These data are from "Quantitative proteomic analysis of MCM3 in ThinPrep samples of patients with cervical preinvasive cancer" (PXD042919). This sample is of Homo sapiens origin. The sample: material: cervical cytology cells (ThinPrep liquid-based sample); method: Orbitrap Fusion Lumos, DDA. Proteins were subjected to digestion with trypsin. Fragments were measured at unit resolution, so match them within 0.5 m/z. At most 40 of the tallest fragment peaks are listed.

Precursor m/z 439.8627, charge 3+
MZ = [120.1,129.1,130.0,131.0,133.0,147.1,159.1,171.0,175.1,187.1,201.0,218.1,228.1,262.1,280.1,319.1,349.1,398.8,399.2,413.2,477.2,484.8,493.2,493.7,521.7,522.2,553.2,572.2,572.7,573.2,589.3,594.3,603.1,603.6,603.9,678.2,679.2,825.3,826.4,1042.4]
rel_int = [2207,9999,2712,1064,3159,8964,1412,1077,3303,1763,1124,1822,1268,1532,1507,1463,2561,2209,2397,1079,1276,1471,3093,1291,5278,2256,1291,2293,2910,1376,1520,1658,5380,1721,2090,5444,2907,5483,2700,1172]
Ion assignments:
y1	147.1
y2	262.1
y3	349.1
y4	477.2
y6	678.2
y7	825.3
y7(2+)	413.2
y8(2+)	493.7
y9	1042.4
y9(2+)	521.7
y10(2+)	572.7
b2	175.1
y1-H2O	129.1
Imm-F	120.1
y6 isotope	679.2
y7 isotope	826.4
Proposed peptide: SSTGC(+57.02)FSNKSDK
Probability: 0.99
PTMs: carbamidomethylation on C5 | Elemental formula: C52H84N16O22S | Precursor error: -0.3 ppm | Intensity explained: 55% | Protein: Plakophilin-1 (PKP1, Q13835) | Protein positions: 509-520 | Species: Homo sapiens